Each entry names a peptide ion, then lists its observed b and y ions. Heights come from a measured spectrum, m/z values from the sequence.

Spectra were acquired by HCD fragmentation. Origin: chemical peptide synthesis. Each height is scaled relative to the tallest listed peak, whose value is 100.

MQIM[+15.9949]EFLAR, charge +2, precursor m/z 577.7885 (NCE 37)
175.119 40 y1
246.156 21 y2
260.106 100 b2
359.240 23 y3
373.190 8 b3
391.697 4 y6^2+
448.239 1 y7^2+
506.309 50 y4
520.226 1 b4
635.351 57 y5
649.268 1 b5
782.387 34 y6
895.471 26 y7
1023.529 4 y8

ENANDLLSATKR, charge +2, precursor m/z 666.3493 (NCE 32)
175.119 28 y1
244.093 29 b2
303.214 8 y2
315.130 10 b3
338.211 1 y6^2+
394.753 3 y7^2+
404.262 14 y3
429.173 1 b4
452.267 2 y8^2+
475.299 20 y4
509.288 7 y9^2+
544.200 4 b5
544.807 11 y10^2+
562.331 100 y5
601.828 7 y11^2+
675.415 94 y6
770.368 1 b7
788.499 54 y7
903.526 46 y8
1017.569 46 y9
1088.606 29 y10

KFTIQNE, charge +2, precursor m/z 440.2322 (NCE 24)
148.060 64 y1
245.655 1 b4^2+
262.103 98 y2
276.171 33 b2
309.684 26 b5^2+
366.706 8 b6^2+
377.218 35 b3
390.162 23 y3
490.302 100 b4
503.246 6 y4
604.294 4 y5
618.361 68 b5
732.404 27 b6

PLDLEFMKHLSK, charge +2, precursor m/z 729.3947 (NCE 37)
147.113 11 y1
211.144 26 b2
234.145 25 y2
326.171 100 b3
347.229 14 y3
439.255 9 b4
445.749 1 y7^2+
484.288 34 y4
556.284 1 b9^2+
566.813 1 y9^2+
568.298 9 b5
612.383 13 y5
624.326 2 y10^2+
680.868 2 y11^2+
715.366 5 b6
743.423 8 y6
846.407 2 b7
890.492 14 y7
1019.534 10 y8
1132.618 7 y9
1224.645 1 b10
1247.645 10 y10
1360.729 4 y11

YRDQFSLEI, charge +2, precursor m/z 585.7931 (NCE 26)
132.102 31 y1
261.145 16 y2
320.172 2 b2
355.666 1 b5^2+
374.229 4 y3
399.182 9 b6^2+
435.199 2 b3
455.725 9 b7^2+
461.261 2 y4
520.246 12 b8^2+
563.257 7 b4
710.326 21 b5
797.358 42 b6
910.442 100 b7
1039.484 83 b8

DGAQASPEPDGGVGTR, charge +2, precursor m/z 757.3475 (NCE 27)
173.056 5 b2
175.119 2 y1
244.093 13 b3
333.188 4 y3
372.151 14 b4
379.693 1 y8^2+
432.257 1 y4
443.188 17 b5
489.278 1 y5
492.741 4 y10^2+
530.221 19 b6
536.257 4 y11^2+
546.299 11 y6
635.805 3 y13^2+
661.326 2 y7
671.323 1 y14^2+
756.316 2 b8
758.379 28 y8
887.422 3 y9
984.474 100 y10
1071.506 40 y11
1142.544 21 y12